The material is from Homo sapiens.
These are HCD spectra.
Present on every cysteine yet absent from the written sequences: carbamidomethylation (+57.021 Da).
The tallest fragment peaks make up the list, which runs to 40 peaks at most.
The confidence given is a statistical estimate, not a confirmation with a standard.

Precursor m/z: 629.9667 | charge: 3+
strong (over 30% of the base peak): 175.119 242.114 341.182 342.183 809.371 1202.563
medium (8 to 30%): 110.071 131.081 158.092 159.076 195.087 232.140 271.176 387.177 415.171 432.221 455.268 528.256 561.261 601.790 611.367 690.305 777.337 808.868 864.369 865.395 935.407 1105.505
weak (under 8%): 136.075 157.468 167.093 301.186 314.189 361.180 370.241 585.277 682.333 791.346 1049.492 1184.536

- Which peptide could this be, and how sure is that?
  TGLGYGHPGLASSEEAEGR - very strong, 99%

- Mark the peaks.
  175.119 y1+; 232.140 y2+; 361.180 y3+; 432.221 y4+; 561.261 y5+; 690.305 y6+; 777.337 y7+; 864.369 y8+; 935.407 y9+; 1105.505 y11+; 1202.563 y12+; 601.790 y12++; 808.868 y16++; 159.076 b2+; 158.092 y1-NH3+; 131.081 a2+; 167.093 GH-CO internal; 195.087 GH internal; 415.171 GYGH internal; 110.071 H immonium; 136.075 Y immonium; 809.371 y16++ iso1

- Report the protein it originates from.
  RNA-binding protein 6 (RBM6, P78332), residues 1068 to 1086.